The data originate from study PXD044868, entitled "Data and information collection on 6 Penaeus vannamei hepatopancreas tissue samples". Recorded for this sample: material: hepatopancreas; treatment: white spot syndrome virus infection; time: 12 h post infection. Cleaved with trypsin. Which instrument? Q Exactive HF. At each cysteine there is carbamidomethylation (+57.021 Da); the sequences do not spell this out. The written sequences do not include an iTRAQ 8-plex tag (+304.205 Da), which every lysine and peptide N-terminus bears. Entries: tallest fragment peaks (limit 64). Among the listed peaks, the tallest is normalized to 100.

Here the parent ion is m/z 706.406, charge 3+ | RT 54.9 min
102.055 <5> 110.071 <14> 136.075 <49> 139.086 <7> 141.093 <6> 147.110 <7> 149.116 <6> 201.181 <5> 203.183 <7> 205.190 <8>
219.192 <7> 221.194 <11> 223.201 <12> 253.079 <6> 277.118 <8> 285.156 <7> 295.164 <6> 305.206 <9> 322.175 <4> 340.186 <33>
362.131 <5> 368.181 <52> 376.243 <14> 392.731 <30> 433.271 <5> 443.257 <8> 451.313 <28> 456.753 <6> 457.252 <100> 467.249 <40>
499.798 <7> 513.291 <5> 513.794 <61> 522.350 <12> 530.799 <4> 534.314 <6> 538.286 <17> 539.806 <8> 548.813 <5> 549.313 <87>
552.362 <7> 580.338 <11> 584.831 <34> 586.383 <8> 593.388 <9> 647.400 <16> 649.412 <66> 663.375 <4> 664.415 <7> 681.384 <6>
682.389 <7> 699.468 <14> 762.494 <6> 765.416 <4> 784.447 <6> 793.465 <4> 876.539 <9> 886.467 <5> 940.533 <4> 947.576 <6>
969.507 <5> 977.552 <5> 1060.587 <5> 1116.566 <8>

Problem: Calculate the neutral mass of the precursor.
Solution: 2116.196 Da, found by subtracting 1.00728 from the m/z and multiplying the difference by 3.

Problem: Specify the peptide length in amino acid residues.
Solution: 14 amino acid residues.

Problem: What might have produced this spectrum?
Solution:
1. APLLYDTVFEAAAK	almost certain, 99%

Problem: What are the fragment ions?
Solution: imm Y = 136.075; y1 = 451.313; y4-NH3 = 647.400; b4 = 699.468; b1 = 376.243; y2 = 522.350; y3 = 593.388; b3 = 586.383; b6 = 977.552; imm E = 102.055; b7-H2O = 1060.587; y5 = 793.465; y6 = 940.533